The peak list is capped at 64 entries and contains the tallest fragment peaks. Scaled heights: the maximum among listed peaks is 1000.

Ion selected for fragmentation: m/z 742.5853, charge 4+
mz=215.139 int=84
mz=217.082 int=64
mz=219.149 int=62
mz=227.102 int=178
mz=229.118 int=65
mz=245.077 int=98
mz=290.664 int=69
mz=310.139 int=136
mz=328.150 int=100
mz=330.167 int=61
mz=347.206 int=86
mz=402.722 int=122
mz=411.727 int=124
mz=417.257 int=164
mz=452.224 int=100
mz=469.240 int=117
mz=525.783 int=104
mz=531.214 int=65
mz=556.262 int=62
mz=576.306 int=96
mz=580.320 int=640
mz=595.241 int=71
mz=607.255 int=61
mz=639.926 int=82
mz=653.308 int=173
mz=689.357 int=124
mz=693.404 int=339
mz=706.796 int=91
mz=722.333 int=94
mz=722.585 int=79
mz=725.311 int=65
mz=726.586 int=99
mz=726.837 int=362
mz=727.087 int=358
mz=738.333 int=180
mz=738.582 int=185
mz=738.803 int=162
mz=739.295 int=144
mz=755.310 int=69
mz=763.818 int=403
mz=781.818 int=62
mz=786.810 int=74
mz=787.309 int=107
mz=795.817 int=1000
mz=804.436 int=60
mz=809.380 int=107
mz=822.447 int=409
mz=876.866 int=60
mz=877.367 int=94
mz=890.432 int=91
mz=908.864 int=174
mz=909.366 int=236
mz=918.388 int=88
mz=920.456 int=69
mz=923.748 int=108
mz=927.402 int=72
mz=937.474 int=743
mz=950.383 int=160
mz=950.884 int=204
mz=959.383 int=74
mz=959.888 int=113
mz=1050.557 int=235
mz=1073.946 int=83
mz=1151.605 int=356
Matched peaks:
* 215.139 = int(TL)
* 217.082 = int(DE-CO)
* 227.102 = int(PE)
* 229.118 = int(LD)
* 245.077 = int(DE)
* 290.664 = y4++
* 310.139 = int(PET-H2O)
* 328.150 = int(PET)
* 330.167 = int(TLD)
* 347.206 = y5++
* 402.722 = y6-H2O++
* 411.727 = y6++
* 417.257 = y3
* 469.240 = y7++
* 525.783 = y8++
* 556.262 = int(PETLD)
* 576.306 = y9++
* 580.320 = y4
* 595.241 = b10++
* 639.926 = b17+++
* 689.357 = y11++
* 693.404 = y5
* 726.586 = precursor-CH4SO++++
* 738.333 = precursor-NH3++++
* 738.582 = precursor-NH3++++ isotope
* 786.810 = b14-H2O++
* 787.309 = b14-NH3++
* 795.817 = b14++
* 804.436 = y6-H2O
* 822.447 = y6
* 908.864 = b16++
* 909.366 = b16++ isotope
* 937.474 = y7
* 950.383 = b17-H2O++
* 950.884 = b17-NH3++
* 959.383 = b17++
* 959.888 = b17++ isotope
* 1050.557 = y8
* 1151.605 = y9
Candidates, best first:
1. AQEGM[Oxidation]REM[Oxidation]SHSAENPETLDEIYNRK 90%
PTMs: oxidation on M5 and oxidation on M8; Elemental formula: C120H191N37O47S2; Calculated monoisotopic mass: 2966.3134 Da; Mass error: -0.5 ppm; Share of listed intensity explained: 70%; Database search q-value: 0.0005; Residues the ladder does not order: A1-H10, S11-N14, P15-E16, N23-K25

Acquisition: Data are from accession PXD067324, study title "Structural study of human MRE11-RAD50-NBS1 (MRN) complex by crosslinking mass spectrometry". Sample: Homo sapiens. Sample conditions: material: purified recombinant MRN complex with ATM and DNA; strain: Expi293F (expression host); treatment: BS3 crosslinking with 80 bp dsDNA, ATP and ATM; extract: in-gel trypsin digest. enzyme=trypsin. The experiment used Orbitrap Exploris 480 as its mass spectrometer. The software merged each recognised isotope cluster into one peak at charge 1.